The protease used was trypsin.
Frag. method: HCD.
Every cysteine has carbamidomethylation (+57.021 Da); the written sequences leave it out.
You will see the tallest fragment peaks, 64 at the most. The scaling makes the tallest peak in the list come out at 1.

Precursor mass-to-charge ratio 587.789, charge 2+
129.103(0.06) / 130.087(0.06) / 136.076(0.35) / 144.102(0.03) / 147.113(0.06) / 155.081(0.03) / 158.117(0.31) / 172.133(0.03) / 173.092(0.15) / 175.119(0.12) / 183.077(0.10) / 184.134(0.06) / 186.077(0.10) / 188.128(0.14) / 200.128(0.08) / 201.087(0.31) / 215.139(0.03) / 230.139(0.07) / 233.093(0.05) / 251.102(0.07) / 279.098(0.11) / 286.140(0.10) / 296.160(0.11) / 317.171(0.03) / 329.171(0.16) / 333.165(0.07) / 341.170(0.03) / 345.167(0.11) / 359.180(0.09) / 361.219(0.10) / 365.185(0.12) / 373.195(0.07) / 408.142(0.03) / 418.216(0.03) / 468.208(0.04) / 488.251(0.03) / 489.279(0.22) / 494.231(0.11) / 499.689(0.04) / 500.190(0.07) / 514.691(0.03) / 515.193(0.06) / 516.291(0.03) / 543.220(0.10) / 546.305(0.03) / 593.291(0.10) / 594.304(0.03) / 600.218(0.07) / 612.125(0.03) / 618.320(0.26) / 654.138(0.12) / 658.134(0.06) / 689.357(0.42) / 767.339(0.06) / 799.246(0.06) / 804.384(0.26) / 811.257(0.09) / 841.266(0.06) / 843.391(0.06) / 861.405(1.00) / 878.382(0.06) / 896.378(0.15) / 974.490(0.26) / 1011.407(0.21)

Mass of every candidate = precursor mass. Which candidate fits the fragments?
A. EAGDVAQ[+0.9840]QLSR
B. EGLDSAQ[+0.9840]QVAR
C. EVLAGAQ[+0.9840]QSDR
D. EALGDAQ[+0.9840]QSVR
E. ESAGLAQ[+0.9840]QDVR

EALGDAQ[+0.9840]QSVR, candidate D. The b and y ion matches total 3 for A, 1 for B, 1 for C, 9 for D and 2 for E.

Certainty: firm
Labelled peaks: 173.092 is a2; 175.119 is y1; 183.077 is b2-18; 201.087 is b2; 286.140 is internal-LGD; 296.160 is b3-18; 361.219 is y3; 468.208 is b5-18; 489.279 is y4; 618.320 is y5; 689.357 is y6; 804.384 is y7; 843.391 is y8-18; 861.405 is y8; 974.490 is y9